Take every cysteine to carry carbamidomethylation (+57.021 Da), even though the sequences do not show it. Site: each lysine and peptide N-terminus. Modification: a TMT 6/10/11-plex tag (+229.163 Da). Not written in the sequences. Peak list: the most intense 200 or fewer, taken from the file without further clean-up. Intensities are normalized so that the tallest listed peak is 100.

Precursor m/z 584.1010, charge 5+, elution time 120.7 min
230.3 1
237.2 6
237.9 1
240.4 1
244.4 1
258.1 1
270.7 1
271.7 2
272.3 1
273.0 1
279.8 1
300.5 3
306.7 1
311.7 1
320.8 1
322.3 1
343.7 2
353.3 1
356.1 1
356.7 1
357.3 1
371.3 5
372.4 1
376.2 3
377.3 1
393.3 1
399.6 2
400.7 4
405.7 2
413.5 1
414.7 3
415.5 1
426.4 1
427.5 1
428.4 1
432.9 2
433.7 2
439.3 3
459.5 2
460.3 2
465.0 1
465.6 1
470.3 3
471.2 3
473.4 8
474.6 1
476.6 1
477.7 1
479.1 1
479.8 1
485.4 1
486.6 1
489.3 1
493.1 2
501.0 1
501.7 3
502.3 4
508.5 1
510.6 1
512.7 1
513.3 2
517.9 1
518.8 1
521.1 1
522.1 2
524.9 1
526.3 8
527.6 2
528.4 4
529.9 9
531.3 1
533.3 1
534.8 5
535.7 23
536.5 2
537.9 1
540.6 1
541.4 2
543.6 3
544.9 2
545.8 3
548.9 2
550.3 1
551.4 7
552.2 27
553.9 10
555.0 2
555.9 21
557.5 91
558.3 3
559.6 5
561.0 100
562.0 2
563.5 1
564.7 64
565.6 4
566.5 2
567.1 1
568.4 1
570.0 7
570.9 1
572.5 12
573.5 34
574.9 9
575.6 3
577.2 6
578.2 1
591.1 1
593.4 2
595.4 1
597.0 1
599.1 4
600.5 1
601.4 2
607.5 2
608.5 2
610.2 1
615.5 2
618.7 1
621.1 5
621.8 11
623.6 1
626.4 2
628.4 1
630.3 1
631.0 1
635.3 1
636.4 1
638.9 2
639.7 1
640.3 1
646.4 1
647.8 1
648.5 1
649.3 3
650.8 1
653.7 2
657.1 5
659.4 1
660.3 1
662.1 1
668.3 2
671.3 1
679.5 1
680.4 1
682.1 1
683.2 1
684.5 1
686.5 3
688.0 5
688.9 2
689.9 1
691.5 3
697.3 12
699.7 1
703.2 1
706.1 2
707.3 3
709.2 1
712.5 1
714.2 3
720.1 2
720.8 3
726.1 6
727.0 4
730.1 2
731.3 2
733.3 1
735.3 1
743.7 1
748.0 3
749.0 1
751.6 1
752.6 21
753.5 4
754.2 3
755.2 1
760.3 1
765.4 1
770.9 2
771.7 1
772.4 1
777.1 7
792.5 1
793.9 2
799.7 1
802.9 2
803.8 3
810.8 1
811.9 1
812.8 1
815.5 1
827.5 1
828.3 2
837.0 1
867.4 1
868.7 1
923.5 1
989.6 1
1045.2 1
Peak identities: y1 at 376.2; y1 iso1 at 377.3; y2 at 473.4; y2 iso1 at 474.6; prec-H3PO4^5 at 564.7; b9^2 at 574.9; b11^2 at 688.0; b12^2 at 752.6
Putative peptide: PGSSQLVHIPEETQENISTS[Phospho]PK (very likely, 85%); or PGSSQLVHIPEETQENIS[Phospho]TSPK (long shot, 5%); or PGSSQLVHIPEETQENIST[Phospho]SPK (long shot, 5%)
Positional isomers that this scan does not fully resolve.
Chemical formula: C117[13C]8H205N30[15N]2O45P; Monoisotopic mass: 2915.4683 Da; Precursor error: +0.1 ppm; Share of listed intensity explained: 14%; Source protein: Phospholipid phosphatase-related protein type 4 (Plppr4, Q7TME0); Residues: 530-551; Order not shown by the fragments: P1-I9, P10-E11, T13-S20

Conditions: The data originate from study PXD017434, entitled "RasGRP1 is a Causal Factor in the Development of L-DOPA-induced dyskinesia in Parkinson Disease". The origin of the sample is Mus musculus. Sample details: material: striatum; treatment: L-DOPA; extract: phosphopeptide enrichment (Fe-NTA). The protease here was trypsin. The mass spectrometer used was Orbitrap Fusion, with CID as the fragmentation method. Expect fragment mass errors of up to 0.5 m/z.